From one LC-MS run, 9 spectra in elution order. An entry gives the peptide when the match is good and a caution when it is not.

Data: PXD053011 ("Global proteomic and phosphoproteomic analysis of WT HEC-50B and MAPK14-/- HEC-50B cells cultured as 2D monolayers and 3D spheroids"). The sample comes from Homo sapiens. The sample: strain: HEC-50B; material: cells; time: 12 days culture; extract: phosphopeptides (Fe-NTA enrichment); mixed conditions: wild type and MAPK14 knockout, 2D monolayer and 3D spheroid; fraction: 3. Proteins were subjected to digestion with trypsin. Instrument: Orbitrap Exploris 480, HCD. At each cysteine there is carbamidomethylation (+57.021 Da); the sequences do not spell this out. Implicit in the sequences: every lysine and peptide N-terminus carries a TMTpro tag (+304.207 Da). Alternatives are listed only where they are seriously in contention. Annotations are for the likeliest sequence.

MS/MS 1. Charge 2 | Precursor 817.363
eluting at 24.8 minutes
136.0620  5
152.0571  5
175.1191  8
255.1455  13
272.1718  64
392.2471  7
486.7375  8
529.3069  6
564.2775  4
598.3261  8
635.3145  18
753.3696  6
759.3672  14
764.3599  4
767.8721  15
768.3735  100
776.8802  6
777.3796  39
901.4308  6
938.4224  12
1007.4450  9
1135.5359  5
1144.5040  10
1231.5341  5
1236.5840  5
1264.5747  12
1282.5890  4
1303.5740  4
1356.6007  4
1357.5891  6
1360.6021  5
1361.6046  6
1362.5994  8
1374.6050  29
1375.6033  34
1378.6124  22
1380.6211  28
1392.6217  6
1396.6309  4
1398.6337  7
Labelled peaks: 175.1191: y1 +R, 272.1718: y2 +P, 564.2775: y4 +YE, 635.3145: y5 +A, 764.3599: y6 +E, 938.4224: y8 +SS, 392.2471: b1 +S, 529.3069: b2 +H, 255.1455: y2-NH3, 1007.4450: y9-H3PO4, 1144.5040: y10-H3PO4, 598.3261: b3-H3PO4, 901.4308: b6-H3PO4, 486.7375: b7-H3PO4++, 1135.5359: b8-H3PO4, 1264.5747: b9-H3PO4, 768.3735: parent-H3PO4++
Proposed peptide: SHS[Phospho]SSEAYEPR (0.98)
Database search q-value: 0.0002 | Precursor neutral mass: 1632.711 Da | Order not shown by the fragments: Y8-E9

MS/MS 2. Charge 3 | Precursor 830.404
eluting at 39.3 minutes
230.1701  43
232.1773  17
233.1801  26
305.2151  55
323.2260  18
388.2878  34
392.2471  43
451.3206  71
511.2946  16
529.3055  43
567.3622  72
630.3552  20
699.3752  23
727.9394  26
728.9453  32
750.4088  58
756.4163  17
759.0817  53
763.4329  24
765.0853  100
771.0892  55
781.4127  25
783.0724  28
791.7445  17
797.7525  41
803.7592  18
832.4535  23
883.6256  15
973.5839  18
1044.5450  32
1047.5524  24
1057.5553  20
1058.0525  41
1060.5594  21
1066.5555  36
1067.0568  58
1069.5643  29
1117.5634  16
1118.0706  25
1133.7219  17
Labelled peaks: 451.3206: y1 +K, 883.6256: y2 +K, 1133.7219: y4 +SY, 567.3622: y4++, 763.4329: y7++ +NYD, 392.2471: b1 +S, 529.3055: b2 +H, 630.3552: b3 +T, 511.2946: b2-H2O, 699.3752: b4-H3PO4, 797.7525: parent-H3PO4+++, 305.2151: whole tag
Proposed peptide: SHTS[Phospho]S[Phospho]NYDSYKK (0.70); or SHTS[Phospho]SNY[Phospho]DSYKK (0.15); or SHTSS[Phospho]NY[Phospho]DSYKK (0.10)
The site of the modification is ambiguous.
Precursor neutral mass: 2488.190 Da

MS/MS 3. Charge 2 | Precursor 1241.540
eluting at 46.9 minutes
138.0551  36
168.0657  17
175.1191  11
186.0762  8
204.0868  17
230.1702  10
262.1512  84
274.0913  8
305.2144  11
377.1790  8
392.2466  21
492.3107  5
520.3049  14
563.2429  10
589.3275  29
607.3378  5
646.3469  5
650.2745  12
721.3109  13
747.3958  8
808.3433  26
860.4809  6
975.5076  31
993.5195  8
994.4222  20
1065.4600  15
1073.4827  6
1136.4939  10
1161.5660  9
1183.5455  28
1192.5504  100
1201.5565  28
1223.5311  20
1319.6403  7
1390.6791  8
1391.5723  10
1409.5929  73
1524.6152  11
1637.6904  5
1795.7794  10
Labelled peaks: 175.1191: y1 +R, 262.1512: y2 +S, 377.1790: y3 +D, 563.2429: y5 +GE, 650.2745: y6 +S, 721.3109: y7 +A, 808.3433: y8 +S, 994.4222: y9 +W, 1065.4600: y10 +A, 1136.4939: y11 +A, 1223.5311: y12 +S, 1409.5929: y14 +GE, 1524.6152: y15 +D, 1637.6904: y16 +L, 1795.7794: y18 +GT, 392.2466: b1 +S, 520.3049: b2 +Q, 1073.4827: b7, 1391.5723: y14-H2O, 589.3275: b3-H3PO4, 646.3469: b4-H3PO4, 747.3958: b5-H3PO4, 860.4809: b6-H3PO4, 975.5076: b7-H3PO4, 1161.5660: b9-H3PO4, 1319.6403: b11-H3PO4, 1390.6791: b12-H3PO4, 492.3107: a2, 1192.5504: parent-H3PO4++, 305.2144: whole tag
Proposed peptide: SQS[Phospho]GTLDGESAAWSASGEDSR (0.75); or SQSGT[Phospho]LDGESAAWSASGEDSR (0.25)
The site of the modification is ambiguous.
Precursor neutral mass: 2481.065 Da

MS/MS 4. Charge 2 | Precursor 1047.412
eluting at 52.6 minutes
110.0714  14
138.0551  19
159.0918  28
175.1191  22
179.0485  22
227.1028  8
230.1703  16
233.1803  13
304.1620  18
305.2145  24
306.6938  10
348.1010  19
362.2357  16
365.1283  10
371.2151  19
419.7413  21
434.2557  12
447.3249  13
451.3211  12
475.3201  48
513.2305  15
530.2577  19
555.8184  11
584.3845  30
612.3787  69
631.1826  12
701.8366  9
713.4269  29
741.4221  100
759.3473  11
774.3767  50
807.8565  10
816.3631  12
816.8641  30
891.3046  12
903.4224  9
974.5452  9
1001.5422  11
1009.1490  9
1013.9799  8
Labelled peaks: 179.0485: y1 +C, 365.1283: y2 +W, 362.2357: b1 +G, 475.3201: b2 +L, 612.3787: b3 +H, 741.4221: b4 +E, 1001.5422: b6 +PY, 816.3631: b12-H3PO4++, 447.3249: a2, 584.3845: a3, 713.4269: a4, 227.1028: internal-EP, 110.0714: imm H, 159.0918: imm W, 305.2145: whole tag
Proposed peptide: GLHEPYSES[Phospho]DDDWC (0.50); or GLHEPYS[Phospho]ESDDDWC (0.45)
The site of the modification is ambiguous.
Precursor neutral mass: 2092.809 Da

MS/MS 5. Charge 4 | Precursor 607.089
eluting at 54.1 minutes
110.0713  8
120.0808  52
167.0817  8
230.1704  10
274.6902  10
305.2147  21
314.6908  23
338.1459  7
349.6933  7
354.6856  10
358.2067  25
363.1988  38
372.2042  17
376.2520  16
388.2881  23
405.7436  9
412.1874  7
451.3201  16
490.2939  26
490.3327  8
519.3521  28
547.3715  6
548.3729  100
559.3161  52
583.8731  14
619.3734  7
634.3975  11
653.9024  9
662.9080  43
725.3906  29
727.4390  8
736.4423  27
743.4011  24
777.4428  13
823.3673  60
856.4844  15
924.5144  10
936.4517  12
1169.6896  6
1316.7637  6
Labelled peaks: 451.3201: y1 +K, 548.3729: y2 +P, 274.6902: y2++, 519.3521: y4++ +GK, 583.8731: y5++ +E, 634.3975: y6++ +T, 662.9080: y7++ +G, 736.4423: y8++ +F, 376.2520: b1 +A, 490.2939: b2 +N, 653.9024: y7-H2O++, 727.4390: y8-H2O++, 559.3161: b3-H3PO4, 743.4011: b5-H3PO4, 823.3673: b5-H2O, 856.4844: b6-H3PO4, 936.4517: b6-H2O, 490.3327: internal-GK, 619.3734: internal-EGK, 120.0808: imm F, 305.2147: whole tag
Proposed peptide: ANS[Phospho]PSLFGTEGKPK (0.99)
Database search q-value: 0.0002 | Precursor neutral mass: 2424.327 Da | Order not shown by the fragments: S3-L6, G11-K12

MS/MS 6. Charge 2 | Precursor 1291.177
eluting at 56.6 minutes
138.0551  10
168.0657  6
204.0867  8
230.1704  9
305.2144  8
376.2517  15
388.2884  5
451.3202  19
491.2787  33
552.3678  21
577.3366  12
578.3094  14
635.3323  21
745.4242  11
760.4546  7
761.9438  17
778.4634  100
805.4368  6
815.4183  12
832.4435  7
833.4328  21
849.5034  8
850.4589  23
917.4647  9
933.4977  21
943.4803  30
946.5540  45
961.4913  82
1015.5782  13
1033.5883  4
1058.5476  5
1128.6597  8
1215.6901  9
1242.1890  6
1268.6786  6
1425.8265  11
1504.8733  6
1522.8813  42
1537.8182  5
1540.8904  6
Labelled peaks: 451.3202: y1 +K, 552.3678: y2 +T, 778.4634: y4 +PE, 849.5034: y5 +A, 946.5540: y6 +P, 376.2517: b1 +A, 491.2787: b2 +D, 578.3094: b3 +S, 635.3323: b4 +G, 833.4328: b6 +PT, 961.4913: b7 +Q, 1058.5476: b8 +P, 1268.6786: b10 +PL, 760.4546: y4-H2O, 1015.5782: y7-H3PO4, 1128.6597: y8-H3PO4, 1215.6901: y9-H3PO4, 1425.8265: y11-H3PO4, 1522.8813: y12-H3PO4, 761.9438: y12-H3PO4++, 815.4183: b6-H2O, 943.4803: b7-H2O, 1537.8182: b13-H3PO4, 805.4368: a6, 933.4977: a7, 1242.1890: parent-H3PO4++, 305.2144: whole tag
Proposed peptide: ADSGPTQPPLSLS[Phospho]PAPETK (0.95)
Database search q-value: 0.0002 | Precursor neutral mass: 2580.339 Da | Order not shown by the fragments: P5-T6, P9-L10, S11-S13, P16-E17

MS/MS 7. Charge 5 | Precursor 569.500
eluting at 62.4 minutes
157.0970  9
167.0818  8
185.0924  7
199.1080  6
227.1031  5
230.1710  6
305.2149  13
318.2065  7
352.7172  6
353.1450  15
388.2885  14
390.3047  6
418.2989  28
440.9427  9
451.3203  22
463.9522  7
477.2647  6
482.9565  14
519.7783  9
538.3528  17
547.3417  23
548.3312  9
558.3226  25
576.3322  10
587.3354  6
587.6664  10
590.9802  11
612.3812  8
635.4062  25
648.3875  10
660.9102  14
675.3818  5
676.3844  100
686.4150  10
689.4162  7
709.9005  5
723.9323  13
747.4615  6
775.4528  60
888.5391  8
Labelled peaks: 451.3203: y1 +K, 538.3528: y2 +S, 635.4062: y3 +P, 318.2065: y3++, 709.9005: y7++, 418.2989: b1 +I, 547.3417: b2 +E, 676.3844: b3 +E, 775.4528: b4 +V, 888.5391: b5 +L, 352.7172: y4-H3PO4++, 612.3812: y6-H3PO4++, 660.9102: y7-H3PO4++, 390.3047: a1, 648.3875: a3, 747.4615: a4, 157.0970: internal-SP-CO, 167.0818: internal-SP-H2O, 185.0924: internal-SP, 199.1080: internal-PE-CO, 227.1031: internal-PE, 305.2149: whole tag
Proposed peptide: IEEVLS[Phospho]PEGSPSKS[Phospho]PSK (0.50); or IEEVLSPEGS[Phospho]PSKS[Phospho]PSK (0.45)
The site of the modification is ambiguous.
Precursor neutral mass: 2842.464 Da

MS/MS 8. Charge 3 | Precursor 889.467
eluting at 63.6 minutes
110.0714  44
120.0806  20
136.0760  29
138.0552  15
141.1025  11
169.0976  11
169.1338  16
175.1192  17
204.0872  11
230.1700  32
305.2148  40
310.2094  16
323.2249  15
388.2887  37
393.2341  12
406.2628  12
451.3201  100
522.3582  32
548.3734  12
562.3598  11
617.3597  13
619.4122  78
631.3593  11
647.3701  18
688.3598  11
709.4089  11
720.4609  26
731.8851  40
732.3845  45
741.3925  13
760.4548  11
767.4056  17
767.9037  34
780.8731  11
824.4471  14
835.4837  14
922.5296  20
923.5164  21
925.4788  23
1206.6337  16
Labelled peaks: 451.3201: y1 +K, 522.3582: y2 +A, 619.4122: y3 +P, 310.2094: y3++, 720.4609: y4 +T, 835.4837: y5 +D, 406.2628: b1 +T, 562.3598: b2 +R, 780.8731: b11++, 393.2341: b5-H3PO4++, 731.8851: b11-H3PO4++, 767.4056: b12-H3PO4++, 141.1025: internal-PA-CO, 169.0976: internal-PA, 120.0806: imm F, 305.2148: whole tag, 732.3845: b11-H3PO4++ isotope
Proposed peptide: TRPGS[Phospho]FQSLSDALSDTPAK (0.75); or TRPGSFQSLS[Phospho]DALSDTPAK (0.10); or TRPGSFQS[Phospho]LSDALSDTPAK (0.05)
The site of the modification is ambiguous.
Precursor neutral mass: 2665.379 Da

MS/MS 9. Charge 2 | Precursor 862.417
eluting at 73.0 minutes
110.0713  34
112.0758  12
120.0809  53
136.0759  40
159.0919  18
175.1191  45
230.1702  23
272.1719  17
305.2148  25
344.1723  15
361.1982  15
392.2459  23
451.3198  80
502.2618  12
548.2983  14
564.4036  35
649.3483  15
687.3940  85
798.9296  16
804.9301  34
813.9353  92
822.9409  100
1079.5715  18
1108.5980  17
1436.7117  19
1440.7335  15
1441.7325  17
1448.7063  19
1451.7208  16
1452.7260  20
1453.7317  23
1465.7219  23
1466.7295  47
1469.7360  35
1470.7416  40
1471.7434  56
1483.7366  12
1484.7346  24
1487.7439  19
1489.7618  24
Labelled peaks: 175.1191: y1 +R, 361.1982: y2 +W, 687.3940: y5 +NLV, 392.2459: b1 +S, 344.1723: y2-NH3, 548.2983: b3-H3PO4, 1451.7208: b10-H3PO4, 136.0759: imm Y, 159.0919: imm W, 305.2148: whole tag, 1452.7260: b10-H3PO4 isotope, 1453.7317: b10-H3PO4 2nd isotope
Proposed peptide: SSS[Phospho]YLDNLVWR (0.45); or SS[Phospho]SYLDNLVWR (0.35); or SSSY[Phospho]LDNLVWR (0.05)
The site of the modification is ambiguous.
Precursor neutral mass: 1722.819 Da